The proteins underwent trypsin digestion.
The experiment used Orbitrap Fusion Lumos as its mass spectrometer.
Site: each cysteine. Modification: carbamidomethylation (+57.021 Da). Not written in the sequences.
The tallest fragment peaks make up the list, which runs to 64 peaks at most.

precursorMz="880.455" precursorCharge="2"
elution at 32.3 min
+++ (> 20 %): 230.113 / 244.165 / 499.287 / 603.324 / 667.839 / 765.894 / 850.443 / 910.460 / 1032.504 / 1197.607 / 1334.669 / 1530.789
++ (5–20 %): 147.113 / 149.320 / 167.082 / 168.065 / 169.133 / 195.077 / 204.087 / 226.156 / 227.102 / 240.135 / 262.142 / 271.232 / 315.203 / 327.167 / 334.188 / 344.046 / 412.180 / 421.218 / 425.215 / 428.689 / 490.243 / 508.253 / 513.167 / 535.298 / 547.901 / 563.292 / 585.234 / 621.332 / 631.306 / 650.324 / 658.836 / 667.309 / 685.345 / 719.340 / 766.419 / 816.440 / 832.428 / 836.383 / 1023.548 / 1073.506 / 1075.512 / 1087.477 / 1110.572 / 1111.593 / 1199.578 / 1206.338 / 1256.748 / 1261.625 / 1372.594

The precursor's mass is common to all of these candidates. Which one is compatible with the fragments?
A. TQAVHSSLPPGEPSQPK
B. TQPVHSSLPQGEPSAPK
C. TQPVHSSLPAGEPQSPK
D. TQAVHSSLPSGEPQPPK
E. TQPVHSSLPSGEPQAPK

Option B. Count of matched b and y ions: 6 for A, 20 for B, 16 for C, 5 for D and 16 for E.

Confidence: 99%
Interpreted peaks:
* 147.113 = y1
* 244.165 = y2
* 315.203 = y3
* 499.287 = y5
* 685.345 = y7
* 910.460 = y9
* 1023.548 = y10
* 1110.572 = y11
* 1197.607 = y12
* 1334.669 = y13
* 667.839 = y13^2+
* 1530.789 = y15
* 765.894 = y15^2+
* 230.113 = b2
* 327.167 = b3
* 563.292 = b5
* 650.324 = b6
* 850.443 = b8
* 1261.625 = b12
* 631.306 = b12^2+
* 226.156 = y2-H2O
* 658.836 = y13-H2O^2+
* 719.340 = b7-H2O
* 832.428 = b8-H2O
* 535.298 = a5
* 227.102 = internal-EP
* 334.188 = internal-PVH
* 412.180 = internal-PQGE
* 421.218 = internal-PVHS
* 425.215 = internal-HSSL
* 508.253 = internal-PVHSS
* 621.332 = internal-PVHSSL